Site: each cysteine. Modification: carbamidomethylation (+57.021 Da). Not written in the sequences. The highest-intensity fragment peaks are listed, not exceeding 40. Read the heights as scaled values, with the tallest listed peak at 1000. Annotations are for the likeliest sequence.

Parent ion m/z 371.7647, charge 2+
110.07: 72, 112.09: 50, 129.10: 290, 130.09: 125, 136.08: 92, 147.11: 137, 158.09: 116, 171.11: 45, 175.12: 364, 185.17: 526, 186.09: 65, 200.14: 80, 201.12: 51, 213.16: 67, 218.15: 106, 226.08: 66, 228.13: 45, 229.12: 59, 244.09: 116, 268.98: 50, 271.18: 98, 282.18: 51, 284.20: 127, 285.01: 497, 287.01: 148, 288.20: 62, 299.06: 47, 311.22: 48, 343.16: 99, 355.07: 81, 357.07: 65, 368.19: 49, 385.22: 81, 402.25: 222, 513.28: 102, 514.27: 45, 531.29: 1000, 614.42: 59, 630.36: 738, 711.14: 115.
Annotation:
m/z 147.11: y1 +K
m/z 218.15: y2 +A
m/z 614.42: y6
m/z 129.10: y1-H2O
m/z 130.09: y1-NH3
m/z 200.14: y2-H2O
m/z 201.12: y2-NH3
m/z 282.18: b3-NH3
Potential peptides:
#1 KGLLLAK (confidence 90%)
Molecular formula: C35H67N9O8; Monoisotopic mass: 741.5113 Da; Explained intensity: 14%; Precursor neutral mass: 741.515 Da; Order not fixed by the main ion series: G2-L5

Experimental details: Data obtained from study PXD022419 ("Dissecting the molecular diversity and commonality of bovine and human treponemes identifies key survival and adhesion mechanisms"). Experimental condition: material: cell pellet. Digestion was done with trypsin. The peptides were measured on Q Exactive.